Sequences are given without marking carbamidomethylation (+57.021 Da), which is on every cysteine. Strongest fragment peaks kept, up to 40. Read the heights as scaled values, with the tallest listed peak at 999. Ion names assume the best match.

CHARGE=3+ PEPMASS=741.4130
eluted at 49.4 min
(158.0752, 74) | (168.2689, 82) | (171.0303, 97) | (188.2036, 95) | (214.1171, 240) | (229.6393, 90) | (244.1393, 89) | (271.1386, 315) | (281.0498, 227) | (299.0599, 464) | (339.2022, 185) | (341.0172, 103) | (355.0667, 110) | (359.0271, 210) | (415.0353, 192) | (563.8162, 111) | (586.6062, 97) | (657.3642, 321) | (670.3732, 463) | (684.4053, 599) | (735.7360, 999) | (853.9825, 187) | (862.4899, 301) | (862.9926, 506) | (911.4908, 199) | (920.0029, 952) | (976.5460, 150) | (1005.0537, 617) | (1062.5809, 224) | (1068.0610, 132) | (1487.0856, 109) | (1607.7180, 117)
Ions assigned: {"657.3642": "y6", "563.8162": "y10(2+)", "684.4053": "y12(2+)", "862.4899": "y15(2+)", "920.0029": "y16(2+)", "976.5460": "y17(2+)", "1005.0537": "y18(2+)", "670.3732": "y18(3+)", "214.1171": "b2", "271.1386": "b3", "853.9825": "y15-NH3(2+)", "911.4908": "y16-NH3(2+)", "735.7360": "p-NH3(3+)", "862.9926": "y15(2+)+i"}
Candidate sequences:
  VNGLDQLDKLVRVDQSPIGR (probable)
Formula: C95H164N30O31 | Theoretical neutral mass: 2221.2179 Da | Intensity explained: 69% | Backbone bonds with an ion: 7 of 19 | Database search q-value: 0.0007 | Source protein: UvrABC system protein A (uvrA, A0QYW4) | Organism: Mycolicibacterium smegmatis | Observed mass: 2221.217 Da | Order not fixed by the main ion series: V1-N2, Q6-D8, K9-L10, V11-D14, Q15-R20

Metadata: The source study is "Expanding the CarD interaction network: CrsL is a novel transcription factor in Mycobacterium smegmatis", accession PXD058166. Sample: Mycolicibacterium smegmatis. Experimental condition: material: cells; genotype: wild type (untagged); time: exponential phase (6 h); medium: Middlebrook 7H9 with 0.2% glycerol and 0.05% Tween 80; extract: anti-FLAG immunoprecipitation eluate. Enzyme used for proteolysis: trypsin. The instrument was Orbitrap Fusion Lumos, and the fragmentation method was HCD.